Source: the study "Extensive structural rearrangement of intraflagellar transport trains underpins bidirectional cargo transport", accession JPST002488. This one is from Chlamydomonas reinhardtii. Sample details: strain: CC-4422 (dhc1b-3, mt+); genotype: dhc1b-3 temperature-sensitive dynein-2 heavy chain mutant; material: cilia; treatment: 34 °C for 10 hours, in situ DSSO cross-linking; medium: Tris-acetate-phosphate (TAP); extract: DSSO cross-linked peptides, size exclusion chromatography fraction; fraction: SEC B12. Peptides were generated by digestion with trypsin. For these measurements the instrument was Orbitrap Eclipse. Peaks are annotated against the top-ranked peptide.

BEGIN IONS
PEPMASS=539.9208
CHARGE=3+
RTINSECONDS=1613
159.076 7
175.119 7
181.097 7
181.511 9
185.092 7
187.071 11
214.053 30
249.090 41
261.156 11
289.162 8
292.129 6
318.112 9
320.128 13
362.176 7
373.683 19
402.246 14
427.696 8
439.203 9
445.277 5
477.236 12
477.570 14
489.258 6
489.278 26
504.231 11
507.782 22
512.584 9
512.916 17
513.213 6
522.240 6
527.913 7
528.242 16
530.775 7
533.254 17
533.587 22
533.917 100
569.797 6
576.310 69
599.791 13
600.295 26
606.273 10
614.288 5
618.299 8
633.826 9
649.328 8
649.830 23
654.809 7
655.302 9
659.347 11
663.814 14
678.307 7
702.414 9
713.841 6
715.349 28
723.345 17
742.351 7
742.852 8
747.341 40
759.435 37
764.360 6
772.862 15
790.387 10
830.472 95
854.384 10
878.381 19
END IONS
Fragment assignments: [(175.119, "y1"), (289.162, "y2"), (362.176, "y6²⁺"), (373.683, "b6-H2O²⁺"), (402.246, "y3"), (427.696, "y7²⁺"), (439.203, "b7-H2O²⁺"), (489.278, "y4"), (504.231, "b4-H2O"), (513.213, "b8-NH3²⁺"), (522.240, "b4"), (533.917, "precursor-H2O³⁺"), (576.310, "y5"), (618.299, "b5-NH3"), (659.347, "y6-CH4SO"), (723.345, "y6"), (747.341, "b6-NH3"), (790.387, "y7-CH4SO"), (854.384, "y7"), (878.381, "b7-NH3")]
Leading candidate: QQQHLEMM(+15.99)SSLNR
Reliability: very strong
Elemental formula: C64H108N22O23S2; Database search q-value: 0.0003; From protein: Uncharacterized protein (CHLRE_18g749797v5, A0A2K3CNK3); Taxon: Chlamydomonas reinhardtii; Residues whose order the peaks leave open: Q1-H4, L5-E6